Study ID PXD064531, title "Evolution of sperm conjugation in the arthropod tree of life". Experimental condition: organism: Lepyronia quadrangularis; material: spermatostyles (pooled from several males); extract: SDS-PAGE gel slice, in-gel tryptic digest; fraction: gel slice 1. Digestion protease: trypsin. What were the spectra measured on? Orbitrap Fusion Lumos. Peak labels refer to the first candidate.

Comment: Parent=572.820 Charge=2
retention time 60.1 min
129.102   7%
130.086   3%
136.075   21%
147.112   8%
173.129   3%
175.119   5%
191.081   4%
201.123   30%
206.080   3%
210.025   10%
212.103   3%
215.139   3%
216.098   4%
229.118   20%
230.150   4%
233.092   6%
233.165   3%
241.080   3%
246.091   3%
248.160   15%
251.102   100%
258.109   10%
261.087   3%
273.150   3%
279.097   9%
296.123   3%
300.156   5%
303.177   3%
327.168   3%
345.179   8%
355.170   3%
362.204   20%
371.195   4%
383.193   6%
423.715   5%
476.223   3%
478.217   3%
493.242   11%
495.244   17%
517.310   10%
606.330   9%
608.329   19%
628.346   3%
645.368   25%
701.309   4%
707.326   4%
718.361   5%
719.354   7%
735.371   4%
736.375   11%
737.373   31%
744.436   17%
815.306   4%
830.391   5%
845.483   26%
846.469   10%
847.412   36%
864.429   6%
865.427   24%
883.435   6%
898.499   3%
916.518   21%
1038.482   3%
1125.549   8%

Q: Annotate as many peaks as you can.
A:
  175.119 y1
  303.177 y2
  517.310 y4
  645.368 y5
  744.436 y6
  845.483 y7
  916.518 y8
  229.118 b2
  300.156 b3
  628.346 y5-NH3
  383.193 b4-H2O
  201.123 a2

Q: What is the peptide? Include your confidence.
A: DLATVQTLQR (high, 99%)
Likely co-fragmented peptide: DYQELMNTK (2+), giving y1 147.112, y2 248.160, b2 279.097, y3 362.204, y4 493.242, y5 606.330, y6 735.371